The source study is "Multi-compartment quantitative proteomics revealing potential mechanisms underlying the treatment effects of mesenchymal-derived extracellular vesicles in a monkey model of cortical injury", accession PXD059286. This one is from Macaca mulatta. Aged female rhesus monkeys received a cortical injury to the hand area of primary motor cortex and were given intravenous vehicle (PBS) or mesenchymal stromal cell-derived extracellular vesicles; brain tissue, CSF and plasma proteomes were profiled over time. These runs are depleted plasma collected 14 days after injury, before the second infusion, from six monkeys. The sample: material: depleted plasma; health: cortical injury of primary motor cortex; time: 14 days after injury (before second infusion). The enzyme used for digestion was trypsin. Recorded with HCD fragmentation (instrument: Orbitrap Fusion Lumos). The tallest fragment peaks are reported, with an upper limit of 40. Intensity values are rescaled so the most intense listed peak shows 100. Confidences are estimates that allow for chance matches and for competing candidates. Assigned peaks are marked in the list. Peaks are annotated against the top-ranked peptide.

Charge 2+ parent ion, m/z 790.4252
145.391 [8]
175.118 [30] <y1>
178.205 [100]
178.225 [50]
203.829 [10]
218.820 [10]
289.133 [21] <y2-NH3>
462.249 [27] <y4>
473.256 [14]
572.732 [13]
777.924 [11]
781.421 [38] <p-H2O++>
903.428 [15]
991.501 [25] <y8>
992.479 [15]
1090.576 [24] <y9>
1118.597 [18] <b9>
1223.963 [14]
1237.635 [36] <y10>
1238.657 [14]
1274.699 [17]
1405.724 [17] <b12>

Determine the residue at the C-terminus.
Arginine, i.e. R.

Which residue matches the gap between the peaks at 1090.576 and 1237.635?
The step is 147.059; phenylalanine (F) has residue mass 147.068 and matches it.

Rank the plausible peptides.
VSRFVTWIEGVMR, 0.99